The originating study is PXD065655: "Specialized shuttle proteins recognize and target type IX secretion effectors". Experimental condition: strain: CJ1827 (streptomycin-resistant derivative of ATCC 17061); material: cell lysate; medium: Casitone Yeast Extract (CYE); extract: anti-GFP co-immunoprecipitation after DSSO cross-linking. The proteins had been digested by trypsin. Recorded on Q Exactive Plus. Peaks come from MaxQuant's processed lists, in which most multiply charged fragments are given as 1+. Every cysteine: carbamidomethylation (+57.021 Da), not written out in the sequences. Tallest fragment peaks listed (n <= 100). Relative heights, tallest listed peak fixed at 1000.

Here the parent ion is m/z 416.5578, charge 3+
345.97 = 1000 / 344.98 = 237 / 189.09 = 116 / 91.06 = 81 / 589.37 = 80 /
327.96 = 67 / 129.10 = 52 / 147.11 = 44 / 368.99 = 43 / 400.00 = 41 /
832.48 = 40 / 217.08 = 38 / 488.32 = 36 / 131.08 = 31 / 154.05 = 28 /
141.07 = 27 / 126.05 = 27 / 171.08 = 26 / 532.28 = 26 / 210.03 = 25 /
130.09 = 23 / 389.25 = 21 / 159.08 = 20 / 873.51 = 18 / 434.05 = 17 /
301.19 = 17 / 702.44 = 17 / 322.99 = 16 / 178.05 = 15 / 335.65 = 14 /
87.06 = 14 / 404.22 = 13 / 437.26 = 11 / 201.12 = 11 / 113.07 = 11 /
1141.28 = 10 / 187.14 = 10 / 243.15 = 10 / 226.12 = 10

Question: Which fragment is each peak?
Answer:
189.09 a2+
589.37 y5+
129.10 y1-H2O+
147.11 y1+
217.08 b2+
488.32 y4+
130.09 y1-NH3+
389.25 y3+
873.51 y8+
702.44 y6+
87.06 Imm-N
437.26 y8++

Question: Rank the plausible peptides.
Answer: SEGTGNITVNKK
Probability correct: 99%

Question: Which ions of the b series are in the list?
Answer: b2.